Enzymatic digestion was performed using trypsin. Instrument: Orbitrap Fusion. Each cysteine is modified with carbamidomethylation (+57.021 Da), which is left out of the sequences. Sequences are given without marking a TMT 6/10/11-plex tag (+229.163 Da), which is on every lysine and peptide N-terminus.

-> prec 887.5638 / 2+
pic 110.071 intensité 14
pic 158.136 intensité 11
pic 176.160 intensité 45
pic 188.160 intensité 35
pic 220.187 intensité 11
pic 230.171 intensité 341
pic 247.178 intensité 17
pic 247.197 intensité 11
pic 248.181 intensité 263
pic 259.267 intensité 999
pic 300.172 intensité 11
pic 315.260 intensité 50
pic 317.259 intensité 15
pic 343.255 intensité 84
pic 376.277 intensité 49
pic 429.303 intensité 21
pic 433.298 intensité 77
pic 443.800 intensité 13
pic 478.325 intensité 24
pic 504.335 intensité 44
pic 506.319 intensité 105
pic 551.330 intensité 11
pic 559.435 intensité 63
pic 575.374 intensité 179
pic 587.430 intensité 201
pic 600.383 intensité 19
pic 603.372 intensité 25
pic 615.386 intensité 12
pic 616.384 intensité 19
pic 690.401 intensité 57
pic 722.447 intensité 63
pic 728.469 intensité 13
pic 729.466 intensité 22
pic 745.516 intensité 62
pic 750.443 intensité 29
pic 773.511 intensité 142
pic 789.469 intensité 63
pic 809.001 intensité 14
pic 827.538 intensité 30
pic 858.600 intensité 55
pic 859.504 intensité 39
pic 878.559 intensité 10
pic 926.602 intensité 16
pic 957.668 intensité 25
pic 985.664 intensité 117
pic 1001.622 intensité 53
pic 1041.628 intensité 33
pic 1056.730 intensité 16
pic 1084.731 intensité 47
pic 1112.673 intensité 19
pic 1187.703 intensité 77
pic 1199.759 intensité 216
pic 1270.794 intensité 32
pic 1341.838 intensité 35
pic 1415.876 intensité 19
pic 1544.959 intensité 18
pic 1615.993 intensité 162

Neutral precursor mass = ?
1773.113 Da, obtained as 2 × (m/z − 1.00728).

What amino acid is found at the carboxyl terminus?
That is lysine (K).

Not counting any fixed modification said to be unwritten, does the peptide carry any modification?
None to report.

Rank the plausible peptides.
KWLVVDAAGK
P(correct): 0.99
Alternatives: none

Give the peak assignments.
tag ion = 230.171, y1 = 376.277, y2 = 433.298, y3 = 504.335, a1 = 559.435, y4 = 575.374, b1 = 587.430, b6²⁺ = 600.383, y5 = 690.401, a2 = 745.516, b2 = 773.511, y6 = 789.469, a3 = 858.600, p-H2O²⁺ = 878.559, a4 = 957.668, b4 = 985.664, y8 = 1001.622, a5 = 1056.730, b5 = 1084.731, y9 = 1187.703, b6 = 1199.759, b7 = 1270.794, b8 = 1341.838